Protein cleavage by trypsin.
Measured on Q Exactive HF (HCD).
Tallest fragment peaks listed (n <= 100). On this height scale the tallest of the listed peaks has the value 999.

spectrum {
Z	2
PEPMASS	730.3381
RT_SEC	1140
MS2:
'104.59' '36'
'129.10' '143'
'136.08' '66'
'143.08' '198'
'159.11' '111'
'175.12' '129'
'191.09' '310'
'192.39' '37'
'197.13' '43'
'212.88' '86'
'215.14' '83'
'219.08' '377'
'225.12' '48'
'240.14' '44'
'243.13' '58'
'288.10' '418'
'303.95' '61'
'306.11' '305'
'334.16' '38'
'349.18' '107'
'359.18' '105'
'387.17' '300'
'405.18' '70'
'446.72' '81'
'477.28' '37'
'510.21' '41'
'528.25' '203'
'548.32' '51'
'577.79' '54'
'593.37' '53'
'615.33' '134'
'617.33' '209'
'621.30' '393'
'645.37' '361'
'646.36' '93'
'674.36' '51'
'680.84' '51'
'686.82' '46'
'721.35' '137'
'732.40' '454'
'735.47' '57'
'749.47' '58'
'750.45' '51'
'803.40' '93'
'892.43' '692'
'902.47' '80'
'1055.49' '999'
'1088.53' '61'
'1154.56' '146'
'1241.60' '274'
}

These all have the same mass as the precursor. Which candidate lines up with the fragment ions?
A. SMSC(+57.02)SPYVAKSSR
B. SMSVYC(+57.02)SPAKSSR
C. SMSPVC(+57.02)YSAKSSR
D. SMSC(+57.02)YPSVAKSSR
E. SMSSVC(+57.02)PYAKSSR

Selected: B, SMSVYC(+57.02)SPAKSSR. Number of matched b and y ions: 11 for A, 17 for B, 11 for C, 11 for D and 11 for E.

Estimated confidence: almost certain
Marked peaks: y1 (175.12), y3 (349.18), y4 (477.28), y6 (645.37), y7 (732.40), y8 (892.43), y8++ (446.72), y9 (1055.49), y9++ (528.25), y10 (1154.56), y10++ (577.79), y11 (1241.60), y11++ (621.30), y12++ (686.82), b2 (219.08), b3 (306.11), b4 (405.18), b3-H2O (288.10), b4-H2O (387.17), a2 (191.09), Imm-Y (136.08)
Likely interfering peptide: ELEGEVENEQKR/2 at m/z 730.35, with b2 (243.13), y5 (674.36), y6 (803.40), y7 (902.47), y9 (1088.53)